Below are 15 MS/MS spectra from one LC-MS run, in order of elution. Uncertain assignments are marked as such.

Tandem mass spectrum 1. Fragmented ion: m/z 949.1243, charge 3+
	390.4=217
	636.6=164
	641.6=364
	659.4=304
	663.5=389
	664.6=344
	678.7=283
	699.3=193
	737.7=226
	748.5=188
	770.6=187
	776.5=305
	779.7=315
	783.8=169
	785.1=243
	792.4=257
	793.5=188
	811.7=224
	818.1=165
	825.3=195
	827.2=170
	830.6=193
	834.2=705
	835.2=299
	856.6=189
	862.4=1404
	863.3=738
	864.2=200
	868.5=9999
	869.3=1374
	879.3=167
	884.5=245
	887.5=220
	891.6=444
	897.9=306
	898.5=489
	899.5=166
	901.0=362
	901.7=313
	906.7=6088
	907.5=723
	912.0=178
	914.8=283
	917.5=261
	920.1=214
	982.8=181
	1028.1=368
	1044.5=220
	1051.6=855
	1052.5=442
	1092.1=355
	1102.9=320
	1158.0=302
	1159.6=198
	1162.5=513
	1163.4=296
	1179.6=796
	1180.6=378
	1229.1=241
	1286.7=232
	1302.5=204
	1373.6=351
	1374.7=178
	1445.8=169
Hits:
1. KNNRQPYAVSELAGHQ[Deamidated]TSAESWGTGR: 40%
2. KNN[Deamidated]RQPYAVSELAGHQTSAESWGTGR: 15%
3. KN[Deamidated]NRQPYAVSELAGHQTSAESWGTGR: 10%
4. KNNRQ[Deamidated]PYAVSELAGHQTSAESWGTGR: 5%
These differ only in where the modification sits.
Peaks accounted for, taking the likeliest candidate:
mz,ion
390.4,y4
641.6,b5
659.4,y12++
663.5,y6
792.4,y7
862.4,y24-H2O+++
868.5,y24+++
884.5,b7-NH3
901.7,b7
906.7,y25+++
1051.6,y10
1052.5,y10 iso1
1092.1,b20++
1445.8,y14

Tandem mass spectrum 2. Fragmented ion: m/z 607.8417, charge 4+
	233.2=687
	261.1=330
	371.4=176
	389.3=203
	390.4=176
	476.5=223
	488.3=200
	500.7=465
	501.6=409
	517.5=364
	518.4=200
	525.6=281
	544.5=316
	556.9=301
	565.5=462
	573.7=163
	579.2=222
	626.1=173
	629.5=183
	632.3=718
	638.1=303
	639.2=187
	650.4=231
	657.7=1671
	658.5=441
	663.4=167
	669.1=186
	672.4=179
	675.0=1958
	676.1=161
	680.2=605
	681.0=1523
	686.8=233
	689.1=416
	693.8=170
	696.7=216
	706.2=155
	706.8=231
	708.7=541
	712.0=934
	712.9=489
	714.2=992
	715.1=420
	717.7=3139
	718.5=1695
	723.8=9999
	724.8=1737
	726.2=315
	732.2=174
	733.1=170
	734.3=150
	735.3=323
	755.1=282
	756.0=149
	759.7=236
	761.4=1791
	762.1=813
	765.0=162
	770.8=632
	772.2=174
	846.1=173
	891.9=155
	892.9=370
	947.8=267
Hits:
1. FLEQQN[Deamidated]KILLAELEQLKGQGK: 75%
2. FLEQQ[Deamidated]NKILLAELEQLKGQGK: 15%
These differ only in where the modification sits.
Peaks accounted for, taking the likeliest candidate:
mz,ion
233.2,a2
261.1,b2
389.3,y4
517.5,y5
565.5,y10++
650.4,b11++
657.7,y12++
681.0,b17+++
714.2,y13++
717.7,y19-H2O+++
723.8,y19+++

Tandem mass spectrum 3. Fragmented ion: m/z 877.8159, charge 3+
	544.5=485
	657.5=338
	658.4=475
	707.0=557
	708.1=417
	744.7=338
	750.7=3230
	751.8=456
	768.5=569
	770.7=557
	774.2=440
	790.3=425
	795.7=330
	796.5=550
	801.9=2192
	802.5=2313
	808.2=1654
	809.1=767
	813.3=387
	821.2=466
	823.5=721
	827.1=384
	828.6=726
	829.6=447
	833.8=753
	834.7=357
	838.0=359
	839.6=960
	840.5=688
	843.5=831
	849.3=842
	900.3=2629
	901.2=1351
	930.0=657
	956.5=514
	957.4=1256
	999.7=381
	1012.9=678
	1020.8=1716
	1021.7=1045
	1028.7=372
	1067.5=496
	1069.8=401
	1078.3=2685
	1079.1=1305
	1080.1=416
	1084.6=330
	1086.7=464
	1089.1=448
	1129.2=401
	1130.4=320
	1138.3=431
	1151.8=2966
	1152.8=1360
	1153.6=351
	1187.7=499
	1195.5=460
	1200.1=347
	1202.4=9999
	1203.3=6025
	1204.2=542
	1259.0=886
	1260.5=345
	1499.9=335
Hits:
1. ILTFDQLALDSPKGCGTVLLSGPRK isolated at M+2: 85%
Peaks accounted for:
mz,ion
544.5,y5
657.5,y6
707.0,y14++
750.7,y15++ or b14++
770.7,y7
801.9,b15++ or y23+++
808.2,y16++
839.6,y24+++
900.3,y18++
956.5,y19++
1020.8,y20++
1078.3,y21++ or b21-H2O++
1151.8,y22++
1187.7,y12
1202.4,y23++
1259.0,y24++

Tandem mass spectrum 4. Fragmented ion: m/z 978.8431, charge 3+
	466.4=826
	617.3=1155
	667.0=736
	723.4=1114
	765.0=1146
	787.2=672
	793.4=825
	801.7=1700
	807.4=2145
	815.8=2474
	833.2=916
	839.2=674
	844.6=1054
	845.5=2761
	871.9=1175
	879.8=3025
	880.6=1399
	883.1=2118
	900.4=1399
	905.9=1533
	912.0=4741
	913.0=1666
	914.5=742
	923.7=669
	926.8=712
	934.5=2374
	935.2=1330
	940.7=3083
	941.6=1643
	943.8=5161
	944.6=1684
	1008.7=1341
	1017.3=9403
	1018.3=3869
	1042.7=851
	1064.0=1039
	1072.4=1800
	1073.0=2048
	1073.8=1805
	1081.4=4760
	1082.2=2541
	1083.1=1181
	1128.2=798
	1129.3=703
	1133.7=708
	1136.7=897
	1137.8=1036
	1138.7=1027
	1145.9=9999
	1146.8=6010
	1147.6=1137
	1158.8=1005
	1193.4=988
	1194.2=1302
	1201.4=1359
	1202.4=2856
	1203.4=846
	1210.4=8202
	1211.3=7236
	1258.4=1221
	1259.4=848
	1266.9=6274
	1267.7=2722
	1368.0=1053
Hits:
1. ISSLLEEQFQQGKLLACIASRPGQCGR isolated at M+2: 85%
Peaks accounted for:
mz,ion
466.4,y9++
617.3,y6
723.4,y14++
787.2,y15++
801.7,b14++
815.8,y16++
879.8,y17++
900.4,b8
914.5,y9-NH3
940.7,y26+++
943.8,y18++
1017.3,y19++
1081.4,y20++
1145.9,y21++
1158.8,b21++
1210.4,y22++
1266.9,y23++

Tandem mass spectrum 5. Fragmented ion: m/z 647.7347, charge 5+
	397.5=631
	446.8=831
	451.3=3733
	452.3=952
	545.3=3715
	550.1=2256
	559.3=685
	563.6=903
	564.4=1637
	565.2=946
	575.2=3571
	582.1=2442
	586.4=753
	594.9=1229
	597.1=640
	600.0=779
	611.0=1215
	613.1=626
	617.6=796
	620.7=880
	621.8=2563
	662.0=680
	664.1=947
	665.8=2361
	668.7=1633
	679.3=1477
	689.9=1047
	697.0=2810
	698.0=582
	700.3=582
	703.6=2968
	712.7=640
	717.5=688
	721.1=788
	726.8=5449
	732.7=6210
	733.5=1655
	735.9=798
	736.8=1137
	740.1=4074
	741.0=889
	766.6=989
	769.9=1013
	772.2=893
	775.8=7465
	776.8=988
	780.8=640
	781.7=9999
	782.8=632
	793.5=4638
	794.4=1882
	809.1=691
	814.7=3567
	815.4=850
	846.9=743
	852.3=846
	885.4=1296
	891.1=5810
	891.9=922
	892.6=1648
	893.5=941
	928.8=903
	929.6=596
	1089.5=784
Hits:
1. VLKQVHPDTGISSKAMGIMNSFVNDIFER isolated at M+1: 90%
Formula: C142H229N39O43S2
Backbone bonds with an ion: 8 of 28
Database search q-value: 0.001
Peaks accounted for:
mz,ion
397.5,y6++
446.8,y7++
451.3,y3
452.3,y3 iso1
564.4,y4
594.9,b11++
679.3,y5
732.7,b21+++
781.7,b15++
793.5,y6
794.4,y6 iso1
814.7,b23+++
891.1,b25+++
892.6,y7
893.5,y7 iso1
928.8,b26+++

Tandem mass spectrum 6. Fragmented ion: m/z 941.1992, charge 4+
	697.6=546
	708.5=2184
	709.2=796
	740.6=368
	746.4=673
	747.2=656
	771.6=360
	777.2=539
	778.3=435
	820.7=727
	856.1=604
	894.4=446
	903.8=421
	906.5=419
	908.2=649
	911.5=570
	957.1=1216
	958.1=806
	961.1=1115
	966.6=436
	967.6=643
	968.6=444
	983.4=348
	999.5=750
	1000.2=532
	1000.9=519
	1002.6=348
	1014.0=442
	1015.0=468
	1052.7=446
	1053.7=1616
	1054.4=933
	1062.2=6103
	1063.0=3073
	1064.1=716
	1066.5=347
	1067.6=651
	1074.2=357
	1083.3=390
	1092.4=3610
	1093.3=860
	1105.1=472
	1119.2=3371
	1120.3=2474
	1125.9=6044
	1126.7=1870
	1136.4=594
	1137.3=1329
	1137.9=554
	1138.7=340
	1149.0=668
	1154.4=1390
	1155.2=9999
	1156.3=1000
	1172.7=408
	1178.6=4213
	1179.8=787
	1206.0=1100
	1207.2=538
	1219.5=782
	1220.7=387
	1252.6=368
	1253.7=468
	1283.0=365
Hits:
1. NNASTDYDLSDKSINPLGGFVHYGEVTNDFVMLK isolated at M+1: 70%
2. N[Deamidated]NASTDYDLSDKSINPLGGFVHYGEVTNDFVMLK: 5%
A deamidated peptide is hard to tell from a heavier isotope of the unmodified one.
Peaks accounted for, taking the likeliest candidate:
mz,ion
708.5,y12++ or y19+++
957.1,y17++
961.1,y26+++
967.6,y8
968.6,y8 iso1
1062.2,y19++
1066.5,y9
1119.2,y20++
1125.9,y30+++
1206.0,b33+++
1252.6,y11

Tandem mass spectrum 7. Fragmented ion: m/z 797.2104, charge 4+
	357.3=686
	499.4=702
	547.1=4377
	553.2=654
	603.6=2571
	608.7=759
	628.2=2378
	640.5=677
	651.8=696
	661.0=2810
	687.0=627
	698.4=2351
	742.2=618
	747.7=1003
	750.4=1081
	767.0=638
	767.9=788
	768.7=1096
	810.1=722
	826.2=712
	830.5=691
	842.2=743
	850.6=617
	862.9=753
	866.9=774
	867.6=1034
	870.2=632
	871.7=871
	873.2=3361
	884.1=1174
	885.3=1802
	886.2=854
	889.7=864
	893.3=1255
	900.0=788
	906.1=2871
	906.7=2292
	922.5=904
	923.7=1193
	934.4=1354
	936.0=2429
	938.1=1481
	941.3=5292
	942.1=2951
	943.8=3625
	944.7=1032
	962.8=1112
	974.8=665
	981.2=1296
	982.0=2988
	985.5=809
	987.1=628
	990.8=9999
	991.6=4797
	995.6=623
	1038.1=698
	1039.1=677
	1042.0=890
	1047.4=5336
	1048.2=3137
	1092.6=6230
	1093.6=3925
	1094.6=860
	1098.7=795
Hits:
1. NDEELNKLLGKVTIAQGGVLPNIQAVLLPK isolated at M+1: 30%
2. NDEELNKLLGKVTIAQGGVLPN[Deamidated]IQAVLLPK: 15%
3. NDEELNKLLGKVTIAQ[Deamidated]GGVLPNIQAVLLPK: 15%
4. N[Deamidated]DEELNKLLGKVTIAQGGVLPNIQAVLLPK: 10%
Peaks accounted for, taking the likeliest candidate:
mz,ion
357.3,y3
547.1,y10++ or b15+++
603.6,y11++
628.2,b11++ or b18+++
640.5,y6
661.0,b19+++
768.7,y7 or b22+++
873.2,b25+++
884.1,b16++
906.1,b26+++
941.3,b18++
943.8,b27+++
990.8,b19++
995.6,y9
1047.4,b20++
1092.6,y10
1093.6,y10 iso1

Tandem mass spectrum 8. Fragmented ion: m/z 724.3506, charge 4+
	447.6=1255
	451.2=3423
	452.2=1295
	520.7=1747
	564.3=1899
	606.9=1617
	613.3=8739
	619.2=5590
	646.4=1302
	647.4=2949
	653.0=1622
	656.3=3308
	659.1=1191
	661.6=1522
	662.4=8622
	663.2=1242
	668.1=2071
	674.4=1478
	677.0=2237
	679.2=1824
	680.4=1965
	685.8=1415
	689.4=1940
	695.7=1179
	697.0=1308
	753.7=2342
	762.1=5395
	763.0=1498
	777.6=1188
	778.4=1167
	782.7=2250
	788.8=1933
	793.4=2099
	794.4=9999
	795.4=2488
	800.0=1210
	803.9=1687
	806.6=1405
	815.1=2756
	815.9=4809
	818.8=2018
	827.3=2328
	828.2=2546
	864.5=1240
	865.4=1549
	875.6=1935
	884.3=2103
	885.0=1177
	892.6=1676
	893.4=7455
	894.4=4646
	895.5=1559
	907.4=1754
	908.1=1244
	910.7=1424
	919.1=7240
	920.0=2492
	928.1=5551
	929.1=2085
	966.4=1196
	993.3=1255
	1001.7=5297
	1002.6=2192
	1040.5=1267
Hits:
1. QVHPDTGISSKAMGIMNSFVN[Deamidated]DIFER: 85%
Formula: C125H196N34O41S2
Backbone bonds with an ion: 9 of 25
Peaks accounted for:
mz,ion
451.2,y3
452.2,y3 iso1
564.3,y4
677.0,b13++
679.2,y5
762.1,b15++
794.4,y6
795.4,y6 iso1
827.3,b16++
893.4,y7
894.4,y7 iso1
919.1,b18-H2O++
928.1,b18++
1001.7,b19++
1040.5,y8

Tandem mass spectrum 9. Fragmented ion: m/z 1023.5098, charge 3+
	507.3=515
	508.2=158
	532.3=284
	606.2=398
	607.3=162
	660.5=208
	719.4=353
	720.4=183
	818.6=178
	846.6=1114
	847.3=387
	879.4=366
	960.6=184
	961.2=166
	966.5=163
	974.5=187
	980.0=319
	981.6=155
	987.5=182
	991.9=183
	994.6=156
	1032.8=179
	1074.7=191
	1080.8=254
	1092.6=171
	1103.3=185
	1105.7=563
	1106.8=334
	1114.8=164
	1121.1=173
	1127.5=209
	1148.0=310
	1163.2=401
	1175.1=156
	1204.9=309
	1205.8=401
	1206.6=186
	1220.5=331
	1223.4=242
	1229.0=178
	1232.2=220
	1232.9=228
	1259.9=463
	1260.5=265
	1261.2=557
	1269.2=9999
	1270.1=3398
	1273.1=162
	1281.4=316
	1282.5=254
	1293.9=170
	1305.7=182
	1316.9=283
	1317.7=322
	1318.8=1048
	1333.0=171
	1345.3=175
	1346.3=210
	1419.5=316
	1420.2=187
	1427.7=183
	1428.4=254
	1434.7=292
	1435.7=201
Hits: none found

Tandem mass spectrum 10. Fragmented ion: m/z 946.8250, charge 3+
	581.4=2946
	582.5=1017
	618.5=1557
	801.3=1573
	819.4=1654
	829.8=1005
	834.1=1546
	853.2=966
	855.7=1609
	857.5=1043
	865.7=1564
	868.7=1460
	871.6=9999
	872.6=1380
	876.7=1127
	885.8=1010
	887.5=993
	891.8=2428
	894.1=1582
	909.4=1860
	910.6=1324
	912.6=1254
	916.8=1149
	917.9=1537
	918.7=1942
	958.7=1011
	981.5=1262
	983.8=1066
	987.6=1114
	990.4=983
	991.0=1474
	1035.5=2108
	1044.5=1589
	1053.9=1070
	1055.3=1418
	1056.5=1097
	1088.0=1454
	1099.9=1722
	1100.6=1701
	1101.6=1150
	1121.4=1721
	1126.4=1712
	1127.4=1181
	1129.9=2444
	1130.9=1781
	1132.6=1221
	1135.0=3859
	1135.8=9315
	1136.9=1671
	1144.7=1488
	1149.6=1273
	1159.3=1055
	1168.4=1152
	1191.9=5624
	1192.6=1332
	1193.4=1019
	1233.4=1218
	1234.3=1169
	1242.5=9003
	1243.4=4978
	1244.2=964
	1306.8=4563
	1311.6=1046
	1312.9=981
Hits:
1. NIKTIAECLADELINAAKGSSN[+0.9840]SYAIK: 80%
2. NIKTIAECLADELIN[+0.9840]AAKGSSNSYAIK: 5%
These differ only in where the modification sits.
Peaks accounted for, taking the likeliest candidate:
mz,ion
581.4,y5
582.5,y5 iso1
834.1,y16++
871.6,y25+++
891.8,y17++
983.8,y19++
1126.4,y11
1127.4,y11 iso1
1135.0,y22++
1191.9,y23++
1242.5,y24++
1311.6,y13

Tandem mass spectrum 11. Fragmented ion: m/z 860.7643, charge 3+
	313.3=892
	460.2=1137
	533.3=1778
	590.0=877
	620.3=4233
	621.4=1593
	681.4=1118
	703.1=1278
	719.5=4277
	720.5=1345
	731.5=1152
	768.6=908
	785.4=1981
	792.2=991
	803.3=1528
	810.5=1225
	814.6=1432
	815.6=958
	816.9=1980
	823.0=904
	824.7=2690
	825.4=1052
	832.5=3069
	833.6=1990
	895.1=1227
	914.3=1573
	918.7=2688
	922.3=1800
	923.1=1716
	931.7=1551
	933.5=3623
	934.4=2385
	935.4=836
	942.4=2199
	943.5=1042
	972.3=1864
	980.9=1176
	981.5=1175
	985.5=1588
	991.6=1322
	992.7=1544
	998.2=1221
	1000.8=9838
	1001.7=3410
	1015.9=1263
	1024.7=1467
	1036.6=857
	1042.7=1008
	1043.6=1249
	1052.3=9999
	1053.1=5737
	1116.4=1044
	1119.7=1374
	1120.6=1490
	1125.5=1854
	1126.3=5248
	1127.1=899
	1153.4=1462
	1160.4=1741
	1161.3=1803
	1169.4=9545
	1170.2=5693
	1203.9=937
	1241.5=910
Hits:
1. N[+0.9840]QSFCPTVNLDKLWTLVSEQTR: 35%
2. NQSFCPTVN[+0.9840]LDKLWTLVSEQTR: 30%
3. NQ[+0.9840]SFCPTVNLDKLWTLVSEQTR: 10%
These differ only in where the modification sits.
Peaks accounted for, taking the likeliest candidate:
mz,ion
460.2,b4-H2O
533.3,y4
620.3,y5
621.4,y5 iso1
719.5,y6
720.5,y6 iso1
731.5,b13++
824.7,b14++
832.5,y7
833.6,y7 iso1
931.7,b16++
933.5,y8
934.4,y8 iso1
1000.8,y17++
1024.7,b18++
1052.3,y18++
1119.7,y9
1153.4,b20++
1169.4,y20++
1203.9,b21++

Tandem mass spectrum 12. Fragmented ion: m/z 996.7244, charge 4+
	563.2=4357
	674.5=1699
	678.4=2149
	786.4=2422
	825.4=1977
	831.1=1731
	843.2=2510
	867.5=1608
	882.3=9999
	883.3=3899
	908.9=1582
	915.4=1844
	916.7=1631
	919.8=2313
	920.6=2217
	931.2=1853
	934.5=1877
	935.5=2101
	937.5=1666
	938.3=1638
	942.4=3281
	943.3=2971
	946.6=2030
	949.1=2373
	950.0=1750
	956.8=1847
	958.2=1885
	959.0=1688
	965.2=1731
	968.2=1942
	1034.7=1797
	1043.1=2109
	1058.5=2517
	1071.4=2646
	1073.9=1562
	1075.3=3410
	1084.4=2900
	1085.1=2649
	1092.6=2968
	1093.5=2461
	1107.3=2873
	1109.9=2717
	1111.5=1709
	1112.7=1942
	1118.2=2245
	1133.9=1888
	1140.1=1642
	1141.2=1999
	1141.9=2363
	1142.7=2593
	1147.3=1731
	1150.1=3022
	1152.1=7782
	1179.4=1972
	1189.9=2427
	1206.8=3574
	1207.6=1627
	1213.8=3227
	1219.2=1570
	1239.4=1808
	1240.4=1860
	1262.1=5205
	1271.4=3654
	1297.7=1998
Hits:
1. SLESLHSFVAAATKELMWLNEKEEEEVGFDWSDR isolated at M+1: 95%
Formula: C177H264N44O59S
Backbone bonds with an ion: 12 of 33
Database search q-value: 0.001
Peaks accounted for:
mz,ion
563.2,y4
678.4,y5
786.4,b15++
825.4,y6
843.2,b16++
882.3,y7
883.3,y7 iso1
1071.4,b10
1084.4,y17++
1142.7,b11
1150.1,y18++
1152.1,y29+++
1206.8,y19++
1239.4,y10
1262.1,y20-H2O++ or y32+++
1271.4,y20++

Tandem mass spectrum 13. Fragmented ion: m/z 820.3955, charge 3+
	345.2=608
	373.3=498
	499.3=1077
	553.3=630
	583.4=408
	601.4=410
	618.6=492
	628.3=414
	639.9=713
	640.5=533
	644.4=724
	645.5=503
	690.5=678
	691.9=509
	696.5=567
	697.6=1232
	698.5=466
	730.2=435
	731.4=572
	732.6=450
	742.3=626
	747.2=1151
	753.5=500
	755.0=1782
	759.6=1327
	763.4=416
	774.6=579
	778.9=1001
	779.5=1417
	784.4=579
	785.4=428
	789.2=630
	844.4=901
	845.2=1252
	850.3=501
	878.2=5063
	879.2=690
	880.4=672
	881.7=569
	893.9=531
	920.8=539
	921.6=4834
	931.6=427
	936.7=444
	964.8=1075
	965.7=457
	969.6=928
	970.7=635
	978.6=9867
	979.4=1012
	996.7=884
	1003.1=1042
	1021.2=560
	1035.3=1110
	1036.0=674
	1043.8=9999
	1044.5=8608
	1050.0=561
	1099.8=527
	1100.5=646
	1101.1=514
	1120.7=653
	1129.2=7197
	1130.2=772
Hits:
1. AMGIMNSFVN[Deamidated]DIFERIASEASR: 95%
Formula: C105H167N29O35S2
Backbone bonds with an ion: 8 of 21
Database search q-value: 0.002
Peaks accounted for:
mz,ion
373.3,b4
639.9,y11++
697.6,y12++
747.2,y20-H2O+++
755.0,y13++
878.2,y15++
921.6,y16++
969.6,y17-H2O++
978.6,y17++
1035.3,y18-H2O++
1043.8,y18++
1129.2,y20++

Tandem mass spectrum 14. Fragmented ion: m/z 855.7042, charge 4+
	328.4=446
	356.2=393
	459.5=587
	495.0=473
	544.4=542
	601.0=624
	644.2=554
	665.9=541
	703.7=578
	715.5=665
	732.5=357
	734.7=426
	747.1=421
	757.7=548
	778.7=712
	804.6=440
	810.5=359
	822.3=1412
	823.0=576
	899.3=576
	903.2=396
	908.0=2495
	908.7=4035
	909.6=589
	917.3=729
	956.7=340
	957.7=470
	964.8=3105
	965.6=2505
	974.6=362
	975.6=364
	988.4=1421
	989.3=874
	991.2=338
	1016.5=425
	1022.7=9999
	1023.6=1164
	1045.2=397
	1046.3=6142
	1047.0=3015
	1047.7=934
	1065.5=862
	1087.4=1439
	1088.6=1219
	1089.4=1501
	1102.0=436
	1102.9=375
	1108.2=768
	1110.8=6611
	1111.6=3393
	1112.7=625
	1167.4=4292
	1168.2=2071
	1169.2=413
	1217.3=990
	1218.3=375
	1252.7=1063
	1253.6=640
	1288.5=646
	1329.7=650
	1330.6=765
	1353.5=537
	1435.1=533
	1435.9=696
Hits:
1. VGAGAPVYMAAVLEYLTAEILELAGNAARDN[Deamidated]KK: 50%
2. VGAGAPVYMAAVLEYLTAEILELAGN[Deamidated]AARDNKK: 20%
3. VGAGAPVYMAAVLEYLTAEILELAGNAAR[Deamidated]DNKK: 15%
These differ only in where the modification sits.
Peaks accounted for, taking the likeliest candidate:
mz,ion
356.2,b5
732.5,y6
822.3,y15++
908.0,y17++
964.8,y18++
988.4,b11
989.3,b11 iso1
1046.3,y19++
1087.4,b12
1088.6,b12 iso1
1110.8,y20++
1167.4,y21++
1329.7,b14

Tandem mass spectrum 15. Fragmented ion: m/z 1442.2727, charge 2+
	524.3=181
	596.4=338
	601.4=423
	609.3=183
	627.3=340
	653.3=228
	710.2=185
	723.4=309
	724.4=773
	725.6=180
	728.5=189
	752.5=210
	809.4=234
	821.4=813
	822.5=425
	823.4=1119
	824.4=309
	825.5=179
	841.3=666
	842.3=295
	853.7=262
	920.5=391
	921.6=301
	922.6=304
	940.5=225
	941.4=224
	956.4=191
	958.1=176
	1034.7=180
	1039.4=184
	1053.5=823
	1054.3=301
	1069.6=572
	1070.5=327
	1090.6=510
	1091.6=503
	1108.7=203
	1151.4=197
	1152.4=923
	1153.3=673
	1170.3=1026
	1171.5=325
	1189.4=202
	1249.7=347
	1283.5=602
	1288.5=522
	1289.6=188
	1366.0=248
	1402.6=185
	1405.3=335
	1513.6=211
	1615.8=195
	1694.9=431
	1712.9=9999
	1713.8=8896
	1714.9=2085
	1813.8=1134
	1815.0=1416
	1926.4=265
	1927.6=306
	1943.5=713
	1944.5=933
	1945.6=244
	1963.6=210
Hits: no peptide assigned

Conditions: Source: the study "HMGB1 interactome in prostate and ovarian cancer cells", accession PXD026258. Biological source: Homo sapiens. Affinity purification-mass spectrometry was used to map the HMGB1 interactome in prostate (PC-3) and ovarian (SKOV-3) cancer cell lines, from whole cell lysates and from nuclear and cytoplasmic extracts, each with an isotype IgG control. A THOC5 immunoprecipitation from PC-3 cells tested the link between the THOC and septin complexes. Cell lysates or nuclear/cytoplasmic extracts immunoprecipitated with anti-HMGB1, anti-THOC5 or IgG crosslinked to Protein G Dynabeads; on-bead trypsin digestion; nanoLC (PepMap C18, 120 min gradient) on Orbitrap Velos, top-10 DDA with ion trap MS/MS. Recorded for this sample: material: cancer cells. Protease for the digest: trypsin. The peptide ions were fragmented by CID; the mass spectrometer was LTQ Orbitrap Velos. The fragment scans are low resolution (about ±0.5 m/z).